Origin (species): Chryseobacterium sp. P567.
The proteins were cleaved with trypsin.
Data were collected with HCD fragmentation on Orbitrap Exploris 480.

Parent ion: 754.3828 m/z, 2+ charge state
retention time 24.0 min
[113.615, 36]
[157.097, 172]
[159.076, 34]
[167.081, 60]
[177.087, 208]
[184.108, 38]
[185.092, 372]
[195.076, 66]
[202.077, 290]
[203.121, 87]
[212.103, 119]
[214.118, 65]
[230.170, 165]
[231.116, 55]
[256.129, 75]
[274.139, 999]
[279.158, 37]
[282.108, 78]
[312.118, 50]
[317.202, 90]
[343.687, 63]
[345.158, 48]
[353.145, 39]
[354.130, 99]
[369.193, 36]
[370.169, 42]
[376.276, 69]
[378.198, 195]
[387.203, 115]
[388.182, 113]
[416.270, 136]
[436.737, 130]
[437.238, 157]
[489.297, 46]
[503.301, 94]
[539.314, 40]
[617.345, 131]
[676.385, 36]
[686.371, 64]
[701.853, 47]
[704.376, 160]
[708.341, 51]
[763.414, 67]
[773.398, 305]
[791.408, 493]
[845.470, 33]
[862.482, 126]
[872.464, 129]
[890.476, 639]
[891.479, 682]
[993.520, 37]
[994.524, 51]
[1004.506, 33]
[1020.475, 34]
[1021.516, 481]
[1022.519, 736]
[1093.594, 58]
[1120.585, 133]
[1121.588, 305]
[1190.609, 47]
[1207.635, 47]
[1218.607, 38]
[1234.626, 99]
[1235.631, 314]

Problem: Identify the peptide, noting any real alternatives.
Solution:
1. (tmt)-SVSNSSVMVNPSA - high, 99%

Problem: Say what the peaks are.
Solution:
mz,ion
177.087,y2
274.139,y3
388.182,y4
317.202,b1
416.270,b2
503.301,b3
617.345,b4
704.376,b5
791.408,b6
890.476,b7
1021.516,b8
1120.585,b9
1234.626,b10
159.076,y2-H2O
256.129,y3-H2O
370.169,y4-H2O
686.371,b5-H2O
773.398,b6-H2O
872.464,b7-H2O
676.385,a5
763.414,a6
862.482,a7
993.520,a8
157.097,int. PS-CO
167.081,int. PS-H2O
184.108,int. NP-CO
185.092,int. PS
203.121,int. VM-CO
212.103,int. NP
214.118,int. VN
231.116,int. VM
345.158,int. MVN
230.170,tag ion
891.479,b7+i